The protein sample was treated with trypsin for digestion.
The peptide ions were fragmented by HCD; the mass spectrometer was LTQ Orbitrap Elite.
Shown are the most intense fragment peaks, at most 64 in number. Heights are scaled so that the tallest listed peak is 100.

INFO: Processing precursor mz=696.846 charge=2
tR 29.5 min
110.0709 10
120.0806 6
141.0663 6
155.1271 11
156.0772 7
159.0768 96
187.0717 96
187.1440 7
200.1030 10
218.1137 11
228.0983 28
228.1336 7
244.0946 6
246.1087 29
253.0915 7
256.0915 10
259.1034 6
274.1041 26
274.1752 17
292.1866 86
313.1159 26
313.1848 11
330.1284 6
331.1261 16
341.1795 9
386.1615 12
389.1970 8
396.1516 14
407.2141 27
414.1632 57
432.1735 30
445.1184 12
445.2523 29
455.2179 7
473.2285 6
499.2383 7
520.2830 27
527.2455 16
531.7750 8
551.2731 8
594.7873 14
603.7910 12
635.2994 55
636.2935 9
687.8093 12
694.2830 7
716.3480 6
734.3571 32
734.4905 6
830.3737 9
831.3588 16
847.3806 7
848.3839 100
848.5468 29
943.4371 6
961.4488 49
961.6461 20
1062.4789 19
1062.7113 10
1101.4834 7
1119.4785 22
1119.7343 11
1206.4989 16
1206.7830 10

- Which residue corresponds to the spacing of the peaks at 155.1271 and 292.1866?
  Subtraction gives 137.0595, which matches the residue mass of histidine (H) (137.0589).

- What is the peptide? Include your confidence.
  DASGTINVDIDHK(+8)
Confidence in the match: almost certain
Alternative assignments: nothing close

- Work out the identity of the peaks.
  110.0709 (immonium H); 155.1271 (y1); 159.0768 (a2); 187.0717 (b2); 228.1336 (int(IN)); 246.1087 (a3); 253.0915 (int(DH)); 256.0915 (b3-H2O); 274.1041 (b3); 274.1752 (y2-H2O); 292.1866 (y2); 313.1159 (b4-H2O); 331.1261 (b4); 389.1970 (y3-H2O); 407.2141 (y3); 414.1632 (b5-H2O); 432.1735 (b5); 527.2455 (b6-H2O)

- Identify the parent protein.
  Protein YgiW (ygiW, P0ADU6), residues 80 to 92.